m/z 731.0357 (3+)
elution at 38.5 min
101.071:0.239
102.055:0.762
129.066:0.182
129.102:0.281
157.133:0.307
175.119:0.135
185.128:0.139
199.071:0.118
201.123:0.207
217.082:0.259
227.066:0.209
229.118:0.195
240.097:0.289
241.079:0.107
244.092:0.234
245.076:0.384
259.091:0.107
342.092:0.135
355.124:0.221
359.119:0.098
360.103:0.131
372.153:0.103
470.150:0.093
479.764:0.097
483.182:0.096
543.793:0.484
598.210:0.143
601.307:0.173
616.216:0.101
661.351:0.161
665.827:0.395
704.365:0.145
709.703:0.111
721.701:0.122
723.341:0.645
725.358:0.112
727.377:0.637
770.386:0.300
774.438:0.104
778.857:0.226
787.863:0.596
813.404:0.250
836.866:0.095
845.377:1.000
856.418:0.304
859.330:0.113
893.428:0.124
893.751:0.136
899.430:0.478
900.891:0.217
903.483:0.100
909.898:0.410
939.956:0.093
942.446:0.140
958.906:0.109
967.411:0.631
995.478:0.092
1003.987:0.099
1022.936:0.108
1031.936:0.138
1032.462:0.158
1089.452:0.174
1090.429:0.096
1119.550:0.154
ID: ALQKIM(ox)ENQSEELEEKQK (strong)
Calculated monoisotopic mass: 2190.0838 Da
Mass error: +0.7 ppm
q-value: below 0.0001
Precursor neutral mass: 2190.085 Da
Peak assignments: 102.055 imm. E, 157.133 a2, 129.102 y1-H2O, 101.071 imm. Q, 661.351 y5, 1119.550 y9, 185.128 b2, 725.358 parent-NH3+++, 709.703 parent-CH4SO+++, 774.438 y6, 903.483 y7, 1003.987 y16++, 939.956 y15++, 995.478 y16-NH3++

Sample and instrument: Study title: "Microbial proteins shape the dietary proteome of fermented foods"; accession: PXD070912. Sample details: material: tempeh; extract: SDS lysate, S-Trap tryptic peptides. For digestion, trypsin was used. Instrument: Orbitrap Exploris 480 (fragmentation by HCD).